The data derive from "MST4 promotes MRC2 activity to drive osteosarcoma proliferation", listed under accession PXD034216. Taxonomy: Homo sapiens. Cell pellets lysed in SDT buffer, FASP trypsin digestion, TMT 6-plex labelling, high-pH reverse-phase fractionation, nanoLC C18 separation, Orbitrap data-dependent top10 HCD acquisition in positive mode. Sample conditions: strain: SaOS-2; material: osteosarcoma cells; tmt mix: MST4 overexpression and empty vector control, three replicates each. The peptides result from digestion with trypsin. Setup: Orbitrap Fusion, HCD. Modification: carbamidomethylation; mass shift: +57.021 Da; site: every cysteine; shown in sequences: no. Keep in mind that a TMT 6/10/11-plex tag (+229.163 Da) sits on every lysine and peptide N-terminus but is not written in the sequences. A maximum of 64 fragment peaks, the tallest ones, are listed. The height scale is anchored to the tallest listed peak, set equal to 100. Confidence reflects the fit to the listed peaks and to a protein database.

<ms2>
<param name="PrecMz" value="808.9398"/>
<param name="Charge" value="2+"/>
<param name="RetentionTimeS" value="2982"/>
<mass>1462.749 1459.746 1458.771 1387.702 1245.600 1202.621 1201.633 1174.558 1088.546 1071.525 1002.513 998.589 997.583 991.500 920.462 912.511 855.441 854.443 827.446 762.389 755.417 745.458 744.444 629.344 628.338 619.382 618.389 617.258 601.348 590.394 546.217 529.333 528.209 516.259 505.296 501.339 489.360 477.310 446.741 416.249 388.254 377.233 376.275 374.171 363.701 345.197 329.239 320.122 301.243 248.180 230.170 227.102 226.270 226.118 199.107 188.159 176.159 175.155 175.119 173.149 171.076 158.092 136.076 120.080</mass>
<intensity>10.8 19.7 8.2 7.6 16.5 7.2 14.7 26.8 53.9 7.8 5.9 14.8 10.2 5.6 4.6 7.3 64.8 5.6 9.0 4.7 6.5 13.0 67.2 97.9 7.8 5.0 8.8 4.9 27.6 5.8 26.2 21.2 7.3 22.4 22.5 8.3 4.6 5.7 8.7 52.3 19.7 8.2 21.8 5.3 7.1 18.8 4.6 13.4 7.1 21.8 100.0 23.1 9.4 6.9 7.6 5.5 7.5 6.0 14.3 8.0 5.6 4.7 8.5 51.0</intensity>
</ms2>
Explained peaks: 175.12 (y1+), 762.39 (y7+), 920.46 (y9+), 991.50 (y10+), 1088.55 (y11+), 1201.63 (y12+), 416.25 (b1+), 529.33 (b2+), 912.51 (b7+), 158.09 (y1-NH3+), 1071.53 (y11-NH3+), 388.25 (a1+), 501.34 (a2+), 226.12 (internal PAG), 120.08 (immonium F), 230.17 (intact tag)
Peptide call: WLPAGTGPQAFSR
Assignment confidence: 0.99
Mass error: -1.4 ppm | Explained intensity: 34% | Source protein: Vasodilator-stimulated phosphoprotein (VASP, P50552) | Protein positions: 23-35 | Precursor neutral mass: 1615.865 Da | Order not shown by the fragments: G5-T6, P8-S12